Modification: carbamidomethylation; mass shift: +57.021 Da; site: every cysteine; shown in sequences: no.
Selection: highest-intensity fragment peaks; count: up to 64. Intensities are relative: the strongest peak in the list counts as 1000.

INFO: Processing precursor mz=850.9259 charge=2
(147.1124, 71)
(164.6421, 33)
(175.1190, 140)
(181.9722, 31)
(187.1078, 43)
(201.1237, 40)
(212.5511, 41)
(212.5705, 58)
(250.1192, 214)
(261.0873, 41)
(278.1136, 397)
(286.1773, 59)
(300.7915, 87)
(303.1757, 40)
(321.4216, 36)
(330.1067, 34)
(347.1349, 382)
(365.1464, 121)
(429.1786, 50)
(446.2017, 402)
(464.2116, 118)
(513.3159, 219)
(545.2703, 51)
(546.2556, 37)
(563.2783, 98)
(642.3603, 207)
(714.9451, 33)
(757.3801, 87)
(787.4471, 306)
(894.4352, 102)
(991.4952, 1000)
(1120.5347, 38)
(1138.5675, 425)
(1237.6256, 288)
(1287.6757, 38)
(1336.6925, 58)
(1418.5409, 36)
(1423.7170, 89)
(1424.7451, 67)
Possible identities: {"NYSVVFPHDEPLAGR": "99%"}
PTMs: none; Chemical formula: C77H113N21O23; Calculated monoisotopic mass: 1699.8318 Da; Mass error: +3.2 ppm; Intensity explained: 83%; Backbone bonds with an ion: 11 of 14; From protein: Sarcosine dehydrogenase, mitochondrial (Sardh, Q64380); Location: 468-482; Taxon: Rattus norvegicus; Neutral mass: 1699.837 Da
Labelled peaks: y1 175.1190; int. SV 187.1078; a2 250.1192; b2-NH3 261.0873; b2 278.1136; int. SVV 286.1773; y3 303.1757; b3-H2O 347.1349; b3 365.1464; b4-H2O 446.2017; b4 464.2116; y5 513.3159; b5-H2O 545.2703; b5-NH3 546.2556; b5 563.2783; y6 642.3603; y7 757.3801; y8 894.4352; y9 991.4952; y10-H2O 1120.5347; y10 1138.5675; y11 1237.6256; y12 1336.6925; y13 1423.7170

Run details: The sample was obtained from Rattus norvegicus. Sample conditions: strain: Sprague-Dawley; material: liver; treatment: disulfiram; dose: 100 mg/kg body weight; medium: standard diet; time: 12 weeks. Cleavage enzyme: trypsin. Precursors were fragmented using HCD; instrument: Q Exactive.